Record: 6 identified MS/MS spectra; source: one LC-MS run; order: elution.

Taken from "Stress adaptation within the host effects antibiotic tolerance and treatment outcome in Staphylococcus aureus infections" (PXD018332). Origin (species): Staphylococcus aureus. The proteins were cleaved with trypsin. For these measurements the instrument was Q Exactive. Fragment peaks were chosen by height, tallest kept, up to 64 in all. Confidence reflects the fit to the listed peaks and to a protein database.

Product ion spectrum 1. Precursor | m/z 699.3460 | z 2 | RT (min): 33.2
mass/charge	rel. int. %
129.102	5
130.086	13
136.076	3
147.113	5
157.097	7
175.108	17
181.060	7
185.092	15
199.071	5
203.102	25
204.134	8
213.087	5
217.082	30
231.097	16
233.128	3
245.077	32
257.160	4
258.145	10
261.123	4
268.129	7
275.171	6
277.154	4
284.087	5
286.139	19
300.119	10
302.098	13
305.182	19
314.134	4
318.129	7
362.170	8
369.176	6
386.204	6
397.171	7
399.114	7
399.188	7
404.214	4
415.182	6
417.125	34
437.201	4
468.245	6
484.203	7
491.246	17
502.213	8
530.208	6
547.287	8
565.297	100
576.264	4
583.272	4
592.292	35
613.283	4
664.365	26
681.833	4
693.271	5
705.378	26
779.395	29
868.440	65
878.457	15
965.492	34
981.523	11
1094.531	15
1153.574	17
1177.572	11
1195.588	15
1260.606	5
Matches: {"TTTESVDVPYTGK": "99%"}
Error: +3.8 ppm; Cleavages seen: 11 of 12
Fragment assignments: 129.102 y1-H2O, 130.086 y1-NH3, 136.076 imm. Y, 147.113 y1, 175.108 a2, 185.092 b2-H2O, 199.071 internal-ES-H2O, 203.102 b2, 204.134 y2, 213.087 internal-TE-H2O, 217.082 internal-ES, 231.097 internal-TE, 233.128 internal-PY-CO, 261.123 internal-PY, 286.139 b3-H2O, 300.119 internal-TES-H2O, 305.182 y3, 318.129 internal-TES, 362.170 internal-PYT, 415.182 b4-H2O, 468.245 y4, 502.213 b5-H2O, 547.287 y5-H2O, 565.297 y5, 664.365 y6, 779.395 y7, 878.457 y8, 965.492 y9, 1094.531 y10, 1177.572 y11-H2O, 1195.588 y11

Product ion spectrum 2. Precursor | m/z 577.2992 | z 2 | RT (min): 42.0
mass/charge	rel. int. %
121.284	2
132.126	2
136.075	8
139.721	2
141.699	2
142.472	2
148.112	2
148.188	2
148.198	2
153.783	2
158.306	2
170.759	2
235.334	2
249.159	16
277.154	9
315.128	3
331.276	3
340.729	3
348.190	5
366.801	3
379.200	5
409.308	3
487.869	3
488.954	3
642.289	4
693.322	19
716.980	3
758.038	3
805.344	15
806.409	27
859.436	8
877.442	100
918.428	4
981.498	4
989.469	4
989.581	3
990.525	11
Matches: {"YLALNEATMK": "99%"}
Error: -0.9 ppm; Cleavages seen: 5 of 9; Organism: Staphylococcus aureus
Fragment assignments: 136.075 imm. Y, 249.159 a2, 277.154 b2, 315.128 internal-NEA, 348.190 b3, 379.200 y3, 693.322 y6, 806.409 y7, 877.442 y8, 989.469 b9-H2O, 990.525 y9

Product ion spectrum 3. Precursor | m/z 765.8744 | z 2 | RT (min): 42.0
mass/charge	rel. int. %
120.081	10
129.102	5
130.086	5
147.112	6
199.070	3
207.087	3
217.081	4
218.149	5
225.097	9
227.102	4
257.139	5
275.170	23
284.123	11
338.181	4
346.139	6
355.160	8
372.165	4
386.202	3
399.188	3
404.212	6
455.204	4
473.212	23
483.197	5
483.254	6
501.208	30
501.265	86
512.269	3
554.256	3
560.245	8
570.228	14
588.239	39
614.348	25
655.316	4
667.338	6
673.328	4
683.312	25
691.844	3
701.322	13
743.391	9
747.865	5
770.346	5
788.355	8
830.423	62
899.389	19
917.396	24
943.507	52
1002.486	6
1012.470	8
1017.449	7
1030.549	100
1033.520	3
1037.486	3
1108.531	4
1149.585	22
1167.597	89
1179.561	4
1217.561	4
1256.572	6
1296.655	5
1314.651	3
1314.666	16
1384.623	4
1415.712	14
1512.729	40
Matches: {"DTFHSISELPEGAK": "99%"}
Error: -1.3 ppm; Cleavages seen: 13 of 13
Fragment assignments: 120.081 imm. F, 129.102 y1-H2O, 130.086 y1-NH3, 147.112 y1, 199.070 b2-H2O, 207.087 internal-HS-H2O, 217.081 b2, 218.149 y2, 225.097 internal-HS, 227.102 internal-PE, 275.170 y3, 284.123 internal-PEG, 338.181 internal-HSI, 346.139 b3-H2O, 355.160 internal-PEGA, 372.165 internal-FHS, 386.202 y4-H2O, 404.212 y4, 473.212 a4, 483.197 b4-H2O, 483.254 y5-H2O, 501.208 b4, 501.265 y5, 560.245 a5, 570.228 b5-H2O, 588.239 b5, 614.348 y6, 673.328 a6, 683.312 b6-H2O, 701.322 b6, 743.391 y7, 770.346 b7-H2O, 788.355 b7, 830.423 y8, 899.389 b8-H2O, 917.396 b8, 943.507 y9, 1012.470 b9-H2O, 1149.585 y11-H2O, 1167.597 y11, 1256.572 b11, 1296.655 y12-H2O, 1314.666 y12, 1384.623 b13, 1415.712 y13

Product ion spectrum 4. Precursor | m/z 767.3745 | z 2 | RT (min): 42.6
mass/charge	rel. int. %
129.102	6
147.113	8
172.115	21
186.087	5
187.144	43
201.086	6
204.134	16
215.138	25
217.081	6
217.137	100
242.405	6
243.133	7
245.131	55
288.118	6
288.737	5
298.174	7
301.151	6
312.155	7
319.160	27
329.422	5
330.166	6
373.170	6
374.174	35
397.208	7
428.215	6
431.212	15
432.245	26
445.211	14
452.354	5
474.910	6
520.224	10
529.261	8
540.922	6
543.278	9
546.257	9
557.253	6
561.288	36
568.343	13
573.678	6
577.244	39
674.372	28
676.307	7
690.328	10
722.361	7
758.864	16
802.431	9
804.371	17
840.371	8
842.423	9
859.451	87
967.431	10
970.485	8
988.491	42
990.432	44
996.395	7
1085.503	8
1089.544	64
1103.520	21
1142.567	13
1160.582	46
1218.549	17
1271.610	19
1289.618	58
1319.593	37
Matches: {"MIEATEGQIEIDGK": "99%"}
Error: -3.1 ppm; Cleavages seen: 12 of 13
Fragment assignments: 129.102 y1-H2O, 147.113 y1, 186.087 internal-GQ, 201.086 internal-EA, 204.134 y2, 215.138 internal-IE-CO, 217.137 a2, 243.133 internal-IE, 245.131 b2, 288.118 internal-TEG, 301.151 y3-H2O, 319.160 y3, 374.174 b3, 428.215 internal-EGQI, 432.245 y4, 445.211 b4, 543.278 y5-H2O, 546.257 b5, 561.288 y5, 674.372 y6, 758.864 parent-NH3^2, 802.431 y7, 842.423 y8-NH3, 859.451 y8, 970.485 y9-H2O, 988.491 y9, 1089.544 y10, 1142.567 y11-H2O, 1160.582 y11, 1271.610 y12-H2O, 1289.618 y12

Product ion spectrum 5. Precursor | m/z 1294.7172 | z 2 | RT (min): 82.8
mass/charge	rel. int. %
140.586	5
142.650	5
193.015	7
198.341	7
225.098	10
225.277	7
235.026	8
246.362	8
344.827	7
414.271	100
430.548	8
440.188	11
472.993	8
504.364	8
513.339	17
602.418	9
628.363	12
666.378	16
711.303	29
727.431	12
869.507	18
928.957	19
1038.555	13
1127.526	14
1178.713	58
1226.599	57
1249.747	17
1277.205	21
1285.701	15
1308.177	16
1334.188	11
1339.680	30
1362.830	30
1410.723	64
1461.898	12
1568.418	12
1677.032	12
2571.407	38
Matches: {"HSTGGVGDTTTLVLAPLVAAVDVPVAK": "90%"}
Error: -0.9 ppm; Cleavages seen: 12 of 26; Organism: Staphylococcus aureus
Fragment assignments: 225.098 b2, 414.271 y4, 440.188 b5, 513.339 y5, 628.363 y6, 711.303 b8, 727.431 y7, 869.507 y9, 1038.555 b22^2, 1127.526 b12, 1178.713 y12, 1226.599 b13, 1249.747 y13, 1285.701 parent-H2O^2, 1339.680 b14, 1362.830 y14, 1410.723 b15, 1461.898 y15

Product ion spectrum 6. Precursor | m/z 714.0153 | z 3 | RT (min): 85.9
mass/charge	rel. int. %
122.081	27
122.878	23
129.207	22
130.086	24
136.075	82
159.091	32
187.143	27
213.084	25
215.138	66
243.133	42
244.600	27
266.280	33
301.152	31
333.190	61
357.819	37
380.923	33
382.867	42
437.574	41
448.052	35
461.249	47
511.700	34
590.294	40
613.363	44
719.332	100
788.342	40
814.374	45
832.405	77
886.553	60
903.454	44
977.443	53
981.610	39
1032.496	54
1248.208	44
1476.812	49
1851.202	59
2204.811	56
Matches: {"TPLTSMNSYIEALEEGAWK": "90%"}
Error: +2.2 ppm; Cleavages seen: 6 of 18
Fragment assignments: 130.086 y1-NH3, 136.075 imm. Y, 159.091 imm. W, 187.143 internal-LT-CO, 215.138 internal-LT, 243.133 internal-IE, 333.190 y2, 461.249 y4, 590.294 y5, 719.332 y6, 814.374 b8-H2O, 903.454 y8, 977.443 b9-H2O, 1032.496 y9